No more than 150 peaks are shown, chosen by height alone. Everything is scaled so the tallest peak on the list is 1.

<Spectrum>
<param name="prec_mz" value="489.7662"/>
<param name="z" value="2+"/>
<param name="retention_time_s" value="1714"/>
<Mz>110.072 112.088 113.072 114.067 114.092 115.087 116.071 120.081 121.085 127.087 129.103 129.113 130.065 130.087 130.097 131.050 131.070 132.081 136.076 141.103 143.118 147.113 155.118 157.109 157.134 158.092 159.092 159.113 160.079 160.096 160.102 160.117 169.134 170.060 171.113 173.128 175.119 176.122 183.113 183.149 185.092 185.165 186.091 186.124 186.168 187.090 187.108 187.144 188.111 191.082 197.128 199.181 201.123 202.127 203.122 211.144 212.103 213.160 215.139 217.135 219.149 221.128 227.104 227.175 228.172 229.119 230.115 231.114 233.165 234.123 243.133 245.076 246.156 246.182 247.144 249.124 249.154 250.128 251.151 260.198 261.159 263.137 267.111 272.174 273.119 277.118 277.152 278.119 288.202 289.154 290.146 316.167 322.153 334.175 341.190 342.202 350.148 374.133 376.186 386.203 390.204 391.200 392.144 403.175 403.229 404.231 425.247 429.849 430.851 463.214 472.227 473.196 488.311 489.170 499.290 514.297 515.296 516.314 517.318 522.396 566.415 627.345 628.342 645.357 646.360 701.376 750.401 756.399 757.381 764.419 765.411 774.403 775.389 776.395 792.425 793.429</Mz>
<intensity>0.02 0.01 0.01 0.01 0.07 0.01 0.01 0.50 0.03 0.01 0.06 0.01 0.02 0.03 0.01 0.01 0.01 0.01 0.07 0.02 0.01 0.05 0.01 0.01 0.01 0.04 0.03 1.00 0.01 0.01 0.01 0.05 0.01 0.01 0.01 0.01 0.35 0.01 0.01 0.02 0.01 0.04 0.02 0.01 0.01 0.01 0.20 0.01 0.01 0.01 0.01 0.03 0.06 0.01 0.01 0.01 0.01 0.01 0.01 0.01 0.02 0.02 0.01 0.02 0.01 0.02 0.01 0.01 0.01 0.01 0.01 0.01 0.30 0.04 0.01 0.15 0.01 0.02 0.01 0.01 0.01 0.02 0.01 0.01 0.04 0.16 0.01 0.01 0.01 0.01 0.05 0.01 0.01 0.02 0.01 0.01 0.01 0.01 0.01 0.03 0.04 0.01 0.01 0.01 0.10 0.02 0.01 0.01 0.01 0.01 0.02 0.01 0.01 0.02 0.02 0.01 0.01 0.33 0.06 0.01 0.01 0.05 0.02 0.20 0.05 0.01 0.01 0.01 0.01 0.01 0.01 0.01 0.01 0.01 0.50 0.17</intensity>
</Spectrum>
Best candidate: SVFEIIDR
Confidence: 0.55
Also possible: SVFELLDR (confidence 0.30); SVFEILDR (confidence 0.10)
Leucine and isoleucine cannot be told apart here.
Marked peaks, assuming the first: 175.119: y(1) +R; 290.146: y(2) +D; 403.229: y(3) +I; 516.314: y(4) +I; 645.357: y(5) +E; 792.425: y(6) +F; 187.108: b(2) +SV; 334.175: b(3) +F; 463.214: b(4) +E; 157.109: y(1)-H2O; 158.092: y(1)-NH3; 273.119: y(2)-NH3; 386.203: y(3)-NH3; 499.290: y(4)-NH3; 627.345: y(5)-H2O; 316.167: b(3)-H2O; 159.113: a(2); 199.181: int(II-CO); 201.123: int(ID-CO); 215.139: int(EI-CO); 219.149: int(VF-CO); 227.175: int(II); 229.119: int(ID); 243.133: int(EI); 247.144: int(VF); 249.124: int(FE-CO); 277.118: int(FE); 342.202: int(IID); 376.186: int(VFE); 390.204: int(FEI); 112.088: R-NH3 immonium; 120.081: F immonium; 129.113: R immonium; 121.085: F immonium M+1; 176.122: y(1) M+1; 188.111: b(2) M+1; 202.127: int(ID-CO) M+1; 250.128: int(FE-CO) M+1; 278.119: int(FE) M+1; 404.231: y(3) M+1; 517.318: y(4) M+1; 646.360: y(5) M+1; 793.429: y(6) M+1

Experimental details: Digestion was done with trypsin. MS/MS acquired on Q Exactive.